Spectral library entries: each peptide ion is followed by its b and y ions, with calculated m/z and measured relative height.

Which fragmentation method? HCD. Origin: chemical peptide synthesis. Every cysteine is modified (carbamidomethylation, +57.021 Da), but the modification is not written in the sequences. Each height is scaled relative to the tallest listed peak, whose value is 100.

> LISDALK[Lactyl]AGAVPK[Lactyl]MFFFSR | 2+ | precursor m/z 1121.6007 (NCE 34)
(175.119 27) "y1",
(227.175 18) "b2",
(314.207 26) "b3",
(500.271 16) "b5",
(556.288 7) "y4",
(834.397 7) "y6",
(1008.517 10) "y17²⁺",
(1131.566 100) "y8",
(1230.634 23) "y9",
(1301.671 11) "y10",
(1358.693 75) "y11",
(1429.730 63) "y12",
(1629.846 25) "y13"

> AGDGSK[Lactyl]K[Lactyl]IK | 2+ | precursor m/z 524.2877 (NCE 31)
(129.066 65) "b2",
(147.113 100) "y1",
(244.093 30) "b3",
(260.197 20) "y2",
(330.718 1) "y4²⁺",
(374.234 5) "y5²⁺",
(402.745 18) "y6²⁺",
(460.258 20) "y7²⁺",
(460.313 40) "y3",
(660.429 27) "y4",
(747.461 33) "y5",
(804.483 86) "y6",
(901.463 3) "b8",
(919.509 41) "y7",
(976.531 24) "y8"

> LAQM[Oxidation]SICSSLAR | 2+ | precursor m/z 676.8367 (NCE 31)
(175.119 15) "y1",
(185.128 100) "b2",
(246.156 8) "y2",
(313.187 21) "b3",
(403.713 1) "y7²⁺",
(446.272 6) "y4",
(460.222 8) "b4",
(520.747 1) "y9²⁺",
(533.304 16) "y5",
(547.254 3) "b5",
(660.339 6) "b6"

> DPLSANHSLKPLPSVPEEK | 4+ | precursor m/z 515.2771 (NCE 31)
(147.113 21) "y1",
(213.087 35) "b2",
(251.629 53) "y4²⁺",
(276.155 33) "y2",
(301.163 13) "y5²⁺",
(326.171 9) "b3",
(355.189 6) "b10³⁺",
(368.175 2) "b7²⁺",
(393.206 85) "y7²⁺",
(405.198 3) "y3",
(411.691 2) "b8²⁺",
(413.203 3) "b4",
(425.235 17) "b12³⁺",
(486.596 10) "b14³⁺",
(487.608 4) "y13³⁺",
(502.251 100) "y4",
(519.619 7) "b15³⁺",
(532.280 24) "b10²⁺",
(549.302 9) "y15³⁺",
(578.312 16) "y16³⁺",
(580.807 1) "b11²⁺",
(598.283 7) "b6",
(601.319 18) "y5",
(616.007 7) "y17³⁺",
(637.349 14) "b12²⁺",
(662.380 10) "y12²⁺",
(688.351 16) "y6",
(729.391 5) "b14²⁺",
(778.925 4) "b15²⁺",
(785.404 59) "y7",
(923.507 1) "y17²⁺",
(935.458 2) "b9",
(995.541 5) "y9"

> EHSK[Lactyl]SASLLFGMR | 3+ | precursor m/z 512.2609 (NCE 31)
(175.119 41) "y1",
(255.628 3) "y4²⁺",
(267.109 15) "b2",
(277.632 1) "b4²⁺",
(306.159 3) "y2",
(321.148 3) "b5²⁺",
(354.141 5) "b3",
(356.667 4) "b6²⁺",
(363.181 42) "y3",
(368.712 1) "y6²⁺",
(400.183 8) "b7²⁺",
(412.228 1) "y7²⁺",
(491.263 1) "y9²⁺",
(510.249 100) "y4",
(554.257 6) "b4",
(586.801 5) "b10²⁺",
(615.312 8) "b11²⁺",
(623.333 52) "y5",
(641.289 5) "b5",
(712.326 6) "b6",
(736.417 16) "y6",
(799.358 18) "b7",
(823.449 5) "y7",
(912.442 16) "b8",
(981.519 1) "y9",
(1025.526 4) "b9"

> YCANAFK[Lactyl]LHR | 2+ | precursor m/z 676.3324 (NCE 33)
(175.119 29) "y1",
(312.178 26) "y2",
(425.262 17) "y3",
(514.785 4) "y8²⁺",
(625.378 24) "y4",
(772.446 41) "y5",
(843.484 33) "y6",
(957.526 53) "y7",
(1028.564 100) "y8"

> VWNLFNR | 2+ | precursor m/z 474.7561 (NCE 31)
(175.119 17) "y1",
(275.161 2) "y4²⁺",
(286.155 21) "b2",
(289.162 5) "y2",
(332.182 1) "y5²⁺",
(400.198 7) "b3",
(425.222 2) "y6²⁺",
(436.230 19) "y3",
(513.282 1) "b4",
(549.314 19) "y4",
(660.350 1) "b5",
(663.357 100) "y5",
(774.393 1) "b6",
(849.437 21) "y6"

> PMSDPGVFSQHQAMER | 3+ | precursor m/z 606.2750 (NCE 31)
(175.119 78) "y1",
(229.101 34) "b2",
(304.162 6) "y2",
(316.133 35) "b3",
(386.182 20) "y6²⁺",
(431.159 28) "b4",
(493.727 8) "y8²⁺",
(506.239 30) "y4",
(567.261 11) "y9²⁺",
(585.234 4) "b6",
(616.796 5) "y10²⁺",
(634.298 18) "y5",
(645.306 11) "y11²⁺",
(684.302 4) "b7",
(693.833 100) "y12²⁺",
(751.346 3) "y13²⁺",
(771.357 14) "y6",
(831.371 4) "b8",
(860.383 4) "y15²⁺",
(899.415 21) "y7",
(986.447 29) "y8",
(1133.516 34) "y9",
(1232.584 1) "y10",
(1386.658 2) "y12",
(1501.685 4) "y13"

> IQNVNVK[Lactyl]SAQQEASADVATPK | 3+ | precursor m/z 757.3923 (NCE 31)
(147.113 39) "y1",
(242.150 83) "b2",
(244.166 100) "y2",
(345.213 57) "y3",
(351.195 10) "y7²⁺",
(356.193 37) "b3",
(416.250 20) "y4",
(430.230 2) "y9²⁺",
(434.748 7) "b7²⁺",
(455.261 25) "b4",
(478.264 3) "b8²⁺",
(515.319 9) "y5",
(558.780 1) "y11²⁺",
(569.304 17) "b5",
(577.812 6) "b10²⁺",
(630.346 29) "y6",
(641.841 4) "b11²⁺",
(668.373 68) "b6",
(701.383 35) "y7",
(701.844 5) "y14²⁺",
(706.362 22) "b12²⁺",
(741.881 5) "b13²⁺",
(785.397 1) "b14²⁺",
(788.415 85) "y8",
(801.902 4) "y15²⁺",
(820.916 4) "b15²⁺",
(859.452 58) "y9",
(868.489 35) "b7",
(955.521 3) "b8",
(988.495 58) "y10",
(1026.558 16) "b9",
(1116.553 42) "y11",
(1154.616 4) "b10",
(1244.612 19) "y12",
(1282.675 2) "b11",
(1402.681 13) "y14",
(1602.797 5) "y15"

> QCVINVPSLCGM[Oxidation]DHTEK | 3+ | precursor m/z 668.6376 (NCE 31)
(147.113 84) "y1",
(276.155 34) "y2",
(377.203 13) "y3",
(501.249 2) "b4",
(514.262 100) "y4",
(553.734 2) "y9²⁺",
(629.289 27) "y5",
(645.776 10) "y11²⁺",
(714.360 33) "b6",
(776.324 5) "y6",
(808.874 11) "y14²⁺",
(811.413 29) "b7",
(814.355 2) "b14²⁺",
(833.346 60) "y7",
(864.879 10) "b15²⁺",
(938.424 73) "y16²⁺",
(1011.529 17) "b9",
(1106.460 8) "y9"

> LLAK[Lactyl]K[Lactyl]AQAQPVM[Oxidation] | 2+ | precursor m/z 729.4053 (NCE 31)
(166.053 54) "y1",
(227.175 13) "b2",
(265.122 21) "y2",
(362.174 100) "y3",
(385.245 35) "b6²⁺",
(449.274 3) "b7²⁺",
(484.792 6) "b8²⁺",
(490.233 3) "y4",
(498.329 29) "b4",
(548.822 1) "b9²⁺",
(561.270 2) "y5",
(597.348 2) "b10²⁺",
(689.329 1) "y6",
(698.445 9) "b5",
(760.366 1) "y7",
(769.482 10) "b6",
(897.540 12) "b7",
(960.482 1) "y8",
(968.578 9) "b8",
(1096.636 9) "b9",
(1193.689 1) "b10",
(1292.757 1) "b11"

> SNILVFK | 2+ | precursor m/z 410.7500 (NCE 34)
(147.113 87) "y1",
(294.181 100) "y2",
(315.166 57) "b3",
(393.250 31) "y3",
(428.250 21) "b4",
(506.334 30) "y4"

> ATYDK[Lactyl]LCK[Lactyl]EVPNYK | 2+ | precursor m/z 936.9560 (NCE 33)
(147.113 5) "y1",
(173.092 6) "b2",
(310.176 16) "y2",
(336.155 1) "b3",
(424.219 8) "y3",
(451.182 4) "b4",
(462.710 1) "b7²⁺",
(521.272 100) "y4",
(611.810 1) "y9²⁺",
(620.340 12) "y5",
(651.298 5) "b5",
(749.383 6) "y6",
(764.383 3) "b6",
(949.499 7) "y7",
(1537.757 1) "y11"

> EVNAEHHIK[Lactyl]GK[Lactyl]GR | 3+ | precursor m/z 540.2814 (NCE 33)
(175.119 32) "y1",
(229.118 17) "b2",
(232.140 8) "y2",
(470.272 47) "y7²⁺",
(489.278 49) "y4",
(538.802 51) "y8²⁺",
(603.323 15) "y9²⁺",
(638.841 53) "y10²⁺",
(689.394 60) "y5",
(695.863 100) "y11²⁺",
(802.478 51) "y6",
(939.537 42) "y7"